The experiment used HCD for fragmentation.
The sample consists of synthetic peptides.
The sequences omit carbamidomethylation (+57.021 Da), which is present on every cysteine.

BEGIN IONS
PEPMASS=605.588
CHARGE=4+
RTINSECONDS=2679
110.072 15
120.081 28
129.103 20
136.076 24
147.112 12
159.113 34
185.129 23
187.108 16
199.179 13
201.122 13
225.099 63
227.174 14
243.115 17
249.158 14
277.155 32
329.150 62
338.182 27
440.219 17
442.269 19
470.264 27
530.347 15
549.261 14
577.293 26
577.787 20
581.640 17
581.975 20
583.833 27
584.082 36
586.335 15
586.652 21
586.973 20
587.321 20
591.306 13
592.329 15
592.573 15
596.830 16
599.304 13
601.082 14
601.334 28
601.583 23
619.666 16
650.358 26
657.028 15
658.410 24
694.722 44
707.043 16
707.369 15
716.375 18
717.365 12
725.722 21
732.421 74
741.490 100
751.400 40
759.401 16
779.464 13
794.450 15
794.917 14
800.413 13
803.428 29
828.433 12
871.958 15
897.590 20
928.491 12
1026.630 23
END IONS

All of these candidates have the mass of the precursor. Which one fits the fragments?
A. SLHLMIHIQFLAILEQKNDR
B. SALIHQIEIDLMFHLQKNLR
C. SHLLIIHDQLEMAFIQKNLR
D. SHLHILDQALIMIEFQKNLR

(C)

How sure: 99%
Interpreted peaks: 110.072 [imm(H)], 120.081 [imm(F)], 225.099 [b2], 338.182 [b3], 530.347 [y4], 581.640 [y14(3+)], 581.975 [y14(3+) 13C], 583.833 [y19(4+)], 584.082 [y19(4+) 13C], 601.082 [precursor-H2O(4+)], 601.334 [precursor-NH3(4+)], 601.583 [precursor-NH3(4+) 13C], 650.358 [b11(2+)], 657.028 [y16(3+)], 658.410 [y5], 694.722 [y17(3+)], 707.369 [b12-NH3(2+)], 732.421 [y18(3+)], 751.400 [b13(2+)], 794.917 [y13-NH3(2+)], 803.428 [y13(2+)], 871.958 [y14(2+)], 928.491 [y15(2+)]